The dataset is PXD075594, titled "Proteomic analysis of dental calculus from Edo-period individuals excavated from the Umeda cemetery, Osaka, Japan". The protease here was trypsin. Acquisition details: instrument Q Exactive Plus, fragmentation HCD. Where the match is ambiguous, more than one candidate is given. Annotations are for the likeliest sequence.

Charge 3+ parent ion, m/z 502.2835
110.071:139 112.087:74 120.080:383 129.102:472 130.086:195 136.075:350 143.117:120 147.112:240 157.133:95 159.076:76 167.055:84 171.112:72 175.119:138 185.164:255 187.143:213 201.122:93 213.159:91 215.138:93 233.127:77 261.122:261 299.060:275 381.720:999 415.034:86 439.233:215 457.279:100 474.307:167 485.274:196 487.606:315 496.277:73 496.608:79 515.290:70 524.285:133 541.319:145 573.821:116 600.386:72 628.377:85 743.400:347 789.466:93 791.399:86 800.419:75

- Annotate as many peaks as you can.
  381.720: y7(2+)
120.080: immonium F
743.400: b7
439.233: y8(2+)
541.319: y5-NH3
175.119: y1
524.285: y10(2+)
573.821: y11(2+)
628.377: b6
496.608: precursor-NH3(3+)
800.419: b8
112.087: immonium R-NH3
496.277: precursor-H2O(3+)
515.290: b5

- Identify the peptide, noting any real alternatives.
  TTRVGIN[Deamidated]GFGRIGR [99%]

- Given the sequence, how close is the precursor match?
  The m/z should be 502.2829 in theory, so the error is +1.1 ppm.